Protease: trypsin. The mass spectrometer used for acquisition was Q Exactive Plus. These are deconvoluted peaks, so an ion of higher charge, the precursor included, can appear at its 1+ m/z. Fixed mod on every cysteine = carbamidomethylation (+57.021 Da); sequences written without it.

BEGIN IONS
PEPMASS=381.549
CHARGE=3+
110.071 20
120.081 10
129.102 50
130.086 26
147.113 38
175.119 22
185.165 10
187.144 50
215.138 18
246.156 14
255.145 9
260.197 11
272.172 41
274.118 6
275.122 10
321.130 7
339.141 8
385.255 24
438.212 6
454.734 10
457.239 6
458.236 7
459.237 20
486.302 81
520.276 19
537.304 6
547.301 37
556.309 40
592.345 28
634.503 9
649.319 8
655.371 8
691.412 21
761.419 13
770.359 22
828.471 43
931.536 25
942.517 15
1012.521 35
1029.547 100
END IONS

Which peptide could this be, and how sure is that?
* LSNHVFNALK [0.99]

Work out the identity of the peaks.
110.071 is H immonium | 120.081 is F immonium | 129.102 is y1-H2O | 130.086 is y1-NH3 | 147.113 is y1 | 260.197 is y2 | 321.130 is internal SNH-H2O | 339.141 is internal SNH | 438.212 is internal SNHV | 592.345 is y5 | 691.412 is y6 | 828.471 is y7 | 942.517 is y8 | 1012.521 is y9-NH3 | 1029.547 is y9

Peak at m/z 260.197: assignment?
Ion y2 is the peak at m/z 260.197: the last 2 residues (LK), charge 1+.

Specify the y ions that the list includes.
y1, y2, y5, y6, y7, y8 and y9.

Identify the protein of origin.
Serine/threonine-protein kinase RIO3 (RIOK3, O14730), residues 198 to 207.